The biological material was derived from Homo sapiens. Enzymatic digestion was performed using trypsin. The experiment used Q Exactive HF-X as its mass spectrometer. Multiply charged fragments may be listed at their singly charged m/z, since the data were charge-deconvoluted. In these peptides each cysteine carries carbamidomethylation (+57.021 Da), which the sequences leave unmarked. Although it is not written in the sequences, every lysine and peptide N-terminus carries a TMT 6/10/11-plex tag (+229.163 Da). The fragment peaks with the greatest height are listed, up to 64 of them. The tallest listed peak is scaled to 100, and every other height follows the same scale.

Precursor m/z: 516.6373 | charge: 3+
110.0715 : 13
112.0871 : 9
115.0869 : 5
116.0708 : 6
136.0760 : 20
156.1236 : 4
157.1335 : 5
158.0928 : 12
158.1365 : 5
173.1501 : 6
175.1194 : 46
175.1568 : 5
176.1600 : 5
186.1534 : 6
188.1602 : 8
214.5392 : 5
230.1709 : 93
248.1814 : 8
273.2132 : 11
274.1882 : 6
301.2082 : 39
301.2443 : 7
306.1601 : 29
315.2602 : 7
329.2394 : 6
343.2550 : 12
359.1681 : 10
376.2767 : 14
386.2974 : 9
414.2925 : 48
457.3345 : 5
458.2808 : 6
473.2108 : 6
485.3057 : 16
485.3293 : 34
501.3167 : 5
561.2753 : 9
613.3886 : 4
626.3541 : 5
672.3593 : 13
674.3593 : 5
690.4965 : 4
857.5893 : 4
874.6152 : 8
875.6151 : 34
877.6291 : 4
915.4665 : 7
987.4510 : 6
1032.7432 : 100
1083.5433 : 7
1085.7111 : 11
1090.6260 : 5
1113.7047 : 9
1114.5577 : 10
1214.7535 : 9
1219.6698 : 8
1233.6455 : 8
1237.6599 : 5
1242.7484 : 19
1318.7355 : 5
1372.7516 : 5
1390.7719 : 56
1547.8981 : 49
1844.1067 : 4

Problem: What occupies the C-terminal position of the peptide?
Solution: Arginine, R.

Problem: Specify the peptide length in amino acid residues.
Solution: 10 residues.

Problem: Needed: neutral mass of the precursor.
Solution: 1546.890 Da, calculated as (m/z − 1.00728) × 3.

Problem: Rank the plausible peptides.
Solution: {"VEAGKGLEMR": 0.99}

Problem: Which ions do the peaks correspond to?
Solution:
230.1709 tag ion
1547.8981 parent
175.1194 y1
306.1601 y2
1242.7484 b8
158.0928 y1-NH3
1085.7111 a7
112.0871 immonium R-NH3
1214.7535 a8
1113.7047 b7
1219.6698 y9
301.2443 a1
329.2394 b1
458.2808 b2
1090.6260 y8

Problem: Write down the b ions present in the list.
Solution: b1, b2, b7 and b8.

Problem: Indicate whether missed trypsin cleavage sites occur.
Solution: Yes: after K5 (1 in all).

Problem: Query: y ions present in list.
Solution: y1, y2, y8 and y9.

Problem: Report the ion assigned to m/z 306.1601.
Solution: The peak at m/z 306.1601 is y2: the last 2 residues (MR), charge 1+.